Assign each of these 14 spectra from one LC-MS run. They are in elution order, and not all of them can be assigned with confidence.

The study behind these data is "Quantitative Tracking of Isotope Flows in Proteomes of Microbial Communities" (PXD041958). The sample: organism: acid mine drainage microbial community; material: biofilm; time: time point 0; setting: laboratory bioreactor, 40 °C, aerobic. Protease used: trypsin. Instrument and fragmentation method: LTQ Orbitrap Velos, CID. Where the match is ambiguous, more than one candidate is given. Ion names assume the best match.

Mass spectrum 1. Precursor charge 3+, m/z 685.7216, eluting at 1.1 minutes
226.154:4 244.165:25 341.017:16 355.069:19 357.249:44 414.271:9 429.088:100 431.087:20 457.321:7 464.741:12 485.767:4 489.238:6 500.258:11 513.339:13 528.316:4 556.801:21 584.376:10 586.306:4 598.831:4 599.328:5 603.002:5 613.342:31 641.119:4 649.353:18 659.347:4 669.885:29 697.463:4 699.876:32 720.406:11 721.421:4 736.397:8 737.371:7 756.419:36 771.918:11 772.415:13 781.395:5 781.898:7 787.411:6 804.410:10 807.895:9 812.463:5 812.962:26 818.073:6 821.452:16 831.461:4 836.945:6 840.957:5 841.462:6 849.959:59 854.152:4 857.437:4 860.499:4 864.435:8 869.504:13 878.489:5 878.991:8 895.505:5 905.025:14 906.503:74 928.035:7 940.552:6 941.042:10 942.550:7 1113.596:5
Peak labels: 226.154: y2-H2O, 244.165: y2, 357.249: y3, 414.271: y4, 513.339: y5, 528.316: y11^2, 584.376: y6, 697.463: y7, 804.410: b7, 878.489: y17^2, 878.991: y17^2 13C, 942.550: y10
ID: VTVFDQ(deam)LPVIGGMLAVGIPK - 95%
Calculated mass: 2054.1486 Da | Matched intensity: 16% | Bonds covered: 10 of 19

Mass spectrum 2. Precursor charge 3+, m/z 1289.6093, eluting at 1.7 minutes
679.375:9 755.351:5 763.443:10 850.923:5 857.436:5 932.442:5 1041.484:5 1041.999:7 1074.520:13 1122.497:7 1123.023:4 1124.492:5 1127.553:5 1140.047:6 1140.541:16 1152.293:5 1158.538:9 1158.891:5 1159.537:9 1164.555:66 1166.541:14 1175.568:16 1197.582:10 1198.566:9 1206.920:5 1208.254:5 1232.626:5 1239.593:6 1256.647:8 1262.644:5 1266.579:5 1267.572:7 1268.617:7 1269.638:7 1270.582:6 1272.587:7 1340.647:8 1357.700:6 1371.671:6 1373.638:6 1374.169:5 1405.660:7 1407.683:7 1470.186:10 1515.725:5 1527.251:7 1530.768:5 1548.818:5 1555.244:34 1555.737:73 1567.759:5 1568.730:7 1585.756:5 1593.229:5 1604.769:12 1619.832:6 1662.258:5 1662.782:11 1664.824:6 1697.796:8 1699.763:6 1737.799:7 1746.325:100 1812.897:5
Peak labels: 679.375: y6, 755.351: b8, 850.923: y15^2, 932.442: y16^2, 1074.520: y19^2, 1140.047: y20^2, 1140.541: y20^2 13C, 1166.541: y21-H2O^2, 1175.568: y21^2, 1197.582: y33^3, 1239.593: y11-NH3, 1256.647: y11, 1371.671: y12, 1405.660: y25^2, 1470.186: y26^2, 1555.244: y28^2, 1555.737: y28^2 13C, 1567.759: b16-H2O, 1585.756: b16, 1593.229: b30^2, 1604.769: y29^2, 1662.258: y30^2, 1697.796: y31^2, 1737.799: y32-NH3^2, 1746.325: y32^2
ID: GSEVPADVGLEMESIAMGNLYNSKDFMEGISAFVQK as its M+3 isotope - 90%
Calculated mass: 3862.8104 Da | Matched intensity: 56% | Bonds covered: 16 of 35

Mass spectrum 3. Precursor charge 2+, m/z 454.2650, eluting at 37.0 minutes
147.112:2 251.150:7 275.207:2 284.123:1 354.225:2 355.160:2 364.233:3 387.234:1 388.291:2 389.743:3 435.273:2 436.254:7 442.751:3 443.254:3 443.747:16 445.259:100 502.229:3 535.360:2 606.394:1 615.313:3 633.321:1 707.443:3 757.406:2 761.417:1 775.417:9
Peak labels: 147.112: y1, 275.207: y2, 284.123: b3-H2O, 354.225: y6^2, 355.160: b4-H2O, 388.291: y3, 389.743: y7^2, 445.259: prec-H2O^2, 502.229: b5-H2O, 535.360: y4, 606.394: y5, 615.313: b6-H2O, 633.321: b6, 707.443: y6, 761.417: b7
ID: Q(deam)ATAFIKK - 99%
Calculated mass: 906.5175 Da | Matched intensity: 70% | Bonds covered: 7 of 7

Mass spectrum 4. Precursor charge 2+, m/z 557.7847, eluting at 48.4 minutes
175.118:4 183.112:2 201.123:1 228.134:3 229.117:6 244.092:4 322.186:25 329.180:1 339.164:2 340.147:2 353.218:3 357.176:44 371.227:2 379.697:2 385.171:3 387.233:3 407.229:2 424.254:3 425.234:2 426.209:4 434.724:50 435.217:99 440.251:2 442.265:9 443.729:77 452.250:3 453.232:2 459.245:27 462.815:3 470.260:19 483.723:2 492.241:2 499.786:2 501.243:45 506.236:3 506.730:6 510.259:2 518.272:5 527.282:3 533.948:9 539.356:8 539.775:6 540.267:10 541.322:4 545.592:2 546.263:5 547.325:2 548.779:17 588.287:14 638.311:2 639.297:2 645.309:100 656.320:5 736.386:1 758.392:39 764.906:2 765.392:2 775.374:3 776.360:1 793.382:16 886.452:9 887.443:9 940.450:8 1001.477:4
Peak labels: 175.118: y1, 201.123: a2, 229.117: b2, 244.092: internal N(deam)Q, 322.186: y2, 329.180: a3, 339.164: b3-H2O, 340.147: b3-NH3, 357.176: b3, 379.697: y6^2, 434.724: y7-H2O^2, 435.217: y7-NH3^2, 442.265: a4, 443.729: y7^2, 452.250: b4-H2O, 453.232: b4-NH3, 459.245: y3, 470.260: b4, 492.241: y8-H2O^2, 501.243: y8^2, 510.259: b5-NH3, 527.282: b5, 548.779: prec-H2O^2, 588.287: y4, 638.311: b6-H2O, 639.297: b6-NH3, 645.309: y5, 656.320: b6, 758.392: y6, 765.392: a7, 775.374: b7-H2O, 776.360: b7-NH3, 793.382: b7, 886.452: y7, 940.450: b8, 1001.477: y8
ID: IN(deam)QLGEHFR - 99%
Calculated mass: 1113.5567 Da | Matched intensity: 86% | Bonds covered: 8 of 8

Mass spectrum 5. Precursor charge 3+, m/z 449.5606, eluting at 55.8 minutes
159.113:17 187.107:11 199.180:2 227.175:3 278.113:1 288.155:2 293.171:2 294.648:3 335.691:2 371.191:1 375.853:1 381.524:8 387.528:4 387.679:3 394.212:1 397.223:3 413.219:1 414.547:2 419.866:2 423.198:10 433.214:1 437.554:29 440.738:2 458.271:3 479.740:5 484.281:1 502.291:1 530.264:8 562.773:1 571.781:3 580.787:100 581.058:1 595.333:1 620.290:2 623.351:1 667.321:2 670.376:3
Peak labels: 159.113: a2, 187.107: b2, 288.155: b3, 294.648: y4^2, 371.191: b4-H2O, 387.528: y10^3, 387.679: y6^2, 423.198: y7^2, 479.740: y8^2, 484.281: b5-H2O, 502.291: b5, 530.264: y9^2, 571.781: y10-H2O^2, 580.787: y10^2
ID: SVTTIAGEFHER - 99%
Calculated mass: 1345.6626 Da | Matched intensity: 69% | Bonds covered: 6 of 11

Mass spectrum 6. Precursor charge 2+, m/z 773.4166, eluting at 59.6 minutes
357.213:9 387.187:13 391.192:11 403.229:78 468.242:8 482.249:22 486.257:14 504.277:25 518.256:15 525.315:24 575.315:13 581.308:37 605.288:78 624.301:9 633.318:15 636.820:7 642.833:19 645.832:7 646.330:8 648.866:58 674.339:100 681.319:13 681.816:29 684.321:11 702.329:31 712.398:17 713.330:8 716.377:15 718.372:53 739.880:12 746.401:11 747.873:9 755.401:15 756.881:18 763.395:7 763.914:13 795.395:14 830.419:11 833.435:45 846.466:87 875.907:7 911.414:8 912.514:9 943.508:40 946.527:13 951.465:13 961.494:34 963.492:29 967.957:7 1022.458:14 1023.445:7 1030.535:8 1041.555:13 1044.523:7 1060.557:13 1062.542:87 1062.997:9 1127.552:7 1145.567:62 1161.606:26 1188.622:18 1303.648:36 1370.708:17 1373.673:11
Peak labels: 357.213: b3, 391.192: y3, 468.242: b4-NH3, 504.277: y4, 581.308: b5-H2O, 633.318: y5, 712.398: b6, 716.377: y12^2, 746.401: y6, 763.914: prec-H2O^2, 833.435: y7, 912.514: b8, 946.527: y8, 1041.555: b9, 1060.557: y9, 1188.622: y10, 1303.648: y11, 1370.708: b12
ID: LKDQNLSLELTDR as its M+1 isotope - 99%
Calculated mass: 1543.8206 Da | Matched intensity: 22% | Bonds covered: 11 of 12

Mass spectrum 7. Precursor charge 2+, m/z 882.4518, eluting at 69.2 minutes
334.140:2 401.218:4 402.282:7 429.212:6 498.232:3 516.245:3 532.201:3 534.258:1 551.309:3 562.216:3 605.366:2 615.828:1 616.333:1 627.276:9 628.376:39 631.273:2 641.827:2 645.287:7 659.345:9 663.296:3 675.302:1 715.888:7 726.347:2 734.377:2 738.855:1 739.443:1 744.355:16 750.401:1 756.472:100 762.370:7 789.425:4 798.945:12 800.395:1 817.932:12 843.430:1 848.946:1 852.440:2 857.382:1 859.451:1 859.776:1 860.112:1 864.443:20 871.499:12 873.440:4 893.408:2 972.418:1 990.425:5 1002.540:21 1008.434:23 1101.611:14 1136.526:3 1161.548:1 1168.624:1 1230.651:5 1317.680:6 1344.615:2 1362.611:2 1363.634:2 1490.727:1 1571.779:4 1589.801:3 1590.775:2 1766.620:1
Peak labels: 334.140: b3, 402.282: y3, 429.212: b4-H2O, 516.245: b5-H2O, 534.258: b5, 551.309: y9^2, 615.828: y10^2, 616.333: y10^2 13C, 628.376: y5, 645.287: b6-H2O, 659.345: y11^2, 663.296: b6, 715.888: y12^2, 734.377: a7, 739.443: y6-NH3, 744.355: b7-H2O, 756.472: y6, 762.370: b7, 789.425: y13^2, 817.932: y14^2, 871.499: y7, 873.440: prec-H2O^2, 893.408: b8, 990.425: b9-H2O, 1002.540: y8, 1008.434: b9, 1101.611: y9, 1136.526: b10, 1230.651: y10, 1317.680: y11, 1344.615: b12-H2O, 1362.611: b12, 1490.727: b13, 1571.779: b14-H2O, 1589.801: b14
ID: Q(deam)GFLSEVMDKPEKVR - 99%
Calculated mass: 1762.8924 Da | Matched intensity: 80% | Bonds covered: 13 of 14

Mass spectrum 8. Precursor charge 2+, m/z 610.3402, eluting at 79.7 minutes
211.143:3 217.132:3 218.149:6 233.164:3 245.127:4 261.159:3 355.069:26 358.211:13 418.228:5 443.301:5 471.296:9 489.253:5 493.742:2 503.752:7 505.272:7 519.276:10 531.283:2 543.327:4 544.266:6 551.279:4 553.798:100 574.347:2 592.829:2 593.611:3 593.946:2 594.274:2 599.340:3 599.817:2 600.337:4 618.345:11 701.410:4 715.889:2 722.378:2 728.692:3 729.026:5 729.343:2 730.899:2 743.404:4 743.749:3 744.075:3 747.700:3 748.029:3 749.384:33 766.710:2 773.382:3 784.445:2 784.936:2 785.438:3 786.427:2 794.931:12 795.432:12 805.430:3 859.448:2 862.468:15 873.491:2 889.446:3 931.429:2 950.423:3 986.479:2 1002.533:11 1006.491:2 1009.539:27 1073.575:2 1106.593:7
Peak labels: 211.143: b2, 217.132: internal PF-CO, 218.149: y2, 233.164: internal FL-CO, 245.127: internal PF, 261.159: internal FL, 358.211: b3, 418.228: y4, 443.301: a4, 471.296: b4, 489.253: internal PFLM, 505.272: y9^2, 519.276: y5, 553.798: y10^2, 600.337: y6-H2O, 618.345: y6, 701.410: b6, 749.384: y7, 784.445: b7-H2O, 862.468: y8, 873.491: b8, 1002.533: b9, 1009.539: y9, 1073.575: b10, 1106.593: y10
ID: IPFLMVTAEAK - 50%; alternatively LPFLMVTAEAK - 50%

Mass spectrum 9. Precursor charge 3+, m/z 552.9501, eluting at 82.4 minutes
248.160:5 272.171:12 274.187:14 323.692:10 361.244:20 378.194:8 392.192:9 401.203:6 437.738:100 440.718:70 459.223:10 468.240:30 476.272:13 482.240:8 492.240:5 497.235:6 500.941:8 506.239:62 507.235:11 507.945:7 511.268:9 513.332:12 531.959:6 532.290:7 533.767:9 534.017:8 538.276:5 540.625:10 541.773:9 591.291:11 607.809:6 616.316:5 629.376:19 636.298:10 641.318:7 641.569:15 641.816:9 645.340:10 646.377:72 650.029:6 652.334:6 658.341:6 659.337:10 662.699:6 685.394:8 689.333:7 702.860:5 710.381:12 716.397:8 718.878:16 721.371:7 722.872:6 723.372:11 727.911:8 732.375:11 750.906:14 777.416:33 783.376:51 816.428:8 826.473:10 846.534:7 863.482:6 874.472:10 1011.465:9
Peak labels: 248.160: y2, 323.692: y6^2, 361.244: y3, 392.192: b8^2, 401.203: internal ADLT, 437.738: y8^2, 440.718: b9^2, 459.223: internal VN(deam)FP, 476.272: y4, 497.235: b10-H2O^2, 506.239: b10^2, 511.268: y9^2, 591.291: b12^2, 646.377: y6, 777.416: y7, 783.376: b8, 874.472: y8, 1011.465: b10
ID: GGLGHVN(deam)FPMVADLTK - 80%; alternatively anything else - 20%

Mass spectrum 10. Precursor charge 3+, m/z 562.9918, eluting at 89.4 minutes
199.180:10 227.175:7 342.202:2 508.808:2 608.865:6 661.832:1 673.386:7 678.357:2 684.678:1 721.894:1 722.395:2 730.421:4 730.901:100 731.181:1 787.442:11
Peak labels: 199.180: a2, 227.175: b2, 342.202: b3, 508.808: y9^2, 608.865: y11^2, 673.386: y12^2, 721.894: y13-H2O^2, 722.395: y13-H2O^2 13C, 730.901: y13^2, 787.442: y14^2
ID: LLDQ(deam)SLLEIVSTAKR - 90%
Calculated mass: 1685.9564 Da | Matched intensity: 94% | Bonds covered: 5 of 14

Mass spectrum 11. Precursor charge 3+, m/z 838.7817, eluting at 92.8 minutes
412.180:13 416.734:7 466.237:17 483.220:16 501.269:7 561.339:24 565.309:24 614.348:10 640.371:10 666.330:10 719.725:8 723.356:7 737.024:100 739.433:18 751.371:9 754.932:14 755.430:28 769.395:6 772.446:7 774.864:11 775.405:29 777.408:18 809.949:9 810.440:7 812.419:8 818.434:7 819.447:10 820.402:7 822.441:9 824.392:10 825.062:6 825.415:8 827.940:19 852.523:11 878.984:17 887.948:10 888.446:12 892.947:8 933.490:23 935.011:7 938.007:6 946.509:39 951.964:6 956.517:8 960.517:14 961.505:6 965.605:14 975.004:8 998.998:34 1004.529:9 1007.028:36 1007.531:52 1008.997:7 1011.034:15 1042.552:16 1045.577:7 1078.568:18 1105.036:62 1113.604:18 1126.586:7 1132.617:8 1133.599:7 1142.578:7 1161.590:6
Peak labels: 416.734: y8^2, 466.237: y4, 565.309: y5, 640.371: b7, 739.433: b8, 774.864: y15^2, 852.523: b9, 887.948: y17^2, 888.446: y17^2 13C, 946.509: y9, 965.605: b10, 1045.577: y10, 1132.617: y11, 1142.578: y23-NH3^2
ID: IVAADAVVILDDDASVNPAVVYGAR as its M+1 isotope - 90%
Calculated mass: 2512.3173 Da | Matched intensity: 20% | Bonds covered: 10 of 24

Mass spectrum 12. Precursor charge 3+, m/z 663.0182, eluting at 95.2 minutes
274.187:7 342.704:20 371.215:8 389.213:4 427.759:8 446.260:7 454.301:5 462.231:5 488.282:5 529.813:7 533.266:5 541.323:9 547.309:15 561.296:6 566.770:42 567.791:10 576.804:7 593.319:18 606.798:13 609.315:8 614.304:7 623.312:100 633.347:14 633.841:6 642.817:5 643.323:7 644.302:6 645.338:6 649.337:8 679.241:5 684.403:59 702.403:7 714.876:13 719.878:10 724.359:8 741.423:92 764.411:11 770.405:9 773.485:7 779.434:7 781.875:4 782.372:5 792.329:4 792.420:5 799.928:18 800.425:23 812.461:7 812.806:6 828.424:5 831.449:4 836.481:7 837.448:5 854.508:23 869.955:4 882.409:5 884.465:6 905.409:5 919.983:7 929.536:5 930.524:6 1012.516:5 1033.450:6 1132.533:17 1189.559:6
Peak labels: 446.260: y4, 533.266: b10-H2O^2, 547.309: y5, 593.319: y11^2, 606.798: b11^2, 719.878: b13^2, 770.405: b14^2, 773.485: y7, 800.425: b7, 884.465: b16^2, 919.983: b17^2
ID: THITIFSPGEEILTDIAK as its M+2 isotope - 30%; alternatively anything else - 70%

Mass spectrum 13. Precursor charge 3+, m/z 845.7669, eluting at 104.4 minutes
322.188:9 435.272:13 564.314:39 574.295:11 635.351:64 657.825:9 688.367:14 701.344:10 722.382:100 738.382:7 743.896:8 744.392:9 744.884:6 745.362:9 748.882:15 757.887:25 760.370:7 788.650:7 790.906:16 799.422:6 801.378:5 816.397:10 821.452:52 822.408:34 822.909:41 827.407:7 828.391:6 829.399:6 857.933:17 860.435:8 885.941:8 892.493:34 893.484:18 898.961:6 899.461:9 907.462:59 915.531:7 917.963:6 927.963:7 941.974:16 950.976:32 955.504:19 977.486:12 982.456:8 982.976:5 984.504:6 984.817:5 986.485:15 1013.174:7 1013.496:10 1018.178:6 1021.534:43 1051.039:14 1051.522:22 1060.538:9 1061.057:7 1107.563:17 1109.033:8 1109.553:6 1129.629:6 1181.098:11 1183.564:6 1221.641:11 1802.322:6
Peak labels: 322.188: y2, 435.272: y3, 564.314: y4, 635.351: y5, 657.825: b12^2, 701.344: b13^2, 722.382: y6, 745.362: b7, 748.882: b14-H2O^2, 757.887: b14^2, 790.906: y14^2, 821.452: y7, 822.408: b15^2, 822.909: b15^2 13C, 857.933: b16^2, 892.493: y8, 907.462: b17^2, 941.974: b18-H2O^2, 950.976: b18^2, 955.504: b9, 977.486: b19-H2O^2, 986.485: b19^2, 1021.534: y9, 1107.563: b21^2, 1181.098: b22^2, 1221.641: y11
ID: LAAQ(deam)M(ox)GRPLPFDSLEAVSAEIFR - 90%
Calculated mass: 2534.2839 Da | Matched intensity: 70% | Bonds covered: 13 of 22

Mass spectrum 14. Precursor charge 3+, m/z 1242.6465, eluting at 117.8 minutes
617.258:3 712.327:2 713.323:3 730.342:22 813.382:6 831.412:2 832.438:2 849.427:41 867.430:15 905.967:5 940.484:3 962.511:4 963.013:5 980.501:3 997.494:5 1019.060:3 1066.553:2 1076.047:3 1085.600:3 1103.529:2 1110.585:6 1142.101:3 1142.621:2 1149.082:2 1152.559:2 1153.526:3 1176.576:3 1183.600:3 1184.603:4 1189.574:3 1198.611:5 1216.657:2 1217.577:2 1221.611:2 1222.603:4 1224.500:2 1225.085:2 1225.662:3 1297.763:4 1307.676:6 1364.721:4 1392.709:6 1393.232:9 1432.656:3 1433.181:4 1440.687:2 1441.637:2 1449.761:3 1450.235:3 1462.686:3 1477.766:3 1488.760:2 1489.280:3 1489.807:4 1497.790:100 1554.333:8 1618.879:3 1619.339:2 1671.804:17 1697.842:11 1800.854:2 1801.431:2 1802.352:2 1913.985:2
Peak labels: 617.258: b5, 712.327: b6-H2O, 713.323: b6-NH3, 730.342: b6, 849.427: y14^2, 867.430: y7, 905.967: y15^2, 940.484: b8, 962.511: y16^2, 963.013: y16^2 13C, 997.494: b9, 1019.060: y17^2, 1110.585: b10, 1183.600: y20^2, 1307.676: y22^2, 1392.709: y24^2, 1489.280: y26-NH3^2, 1497.790: y26^2, 1554.333: y27^2, 1697.842: y14, 1913.985: b17
ID: MLDEQIPLGLTFDDVILIPQYSELLPHEVETR as its M+2 isotope - 90%
Calculated mass: 3722.9117 Da | Matched intensity: 64% | Bonds covered: 11 of 31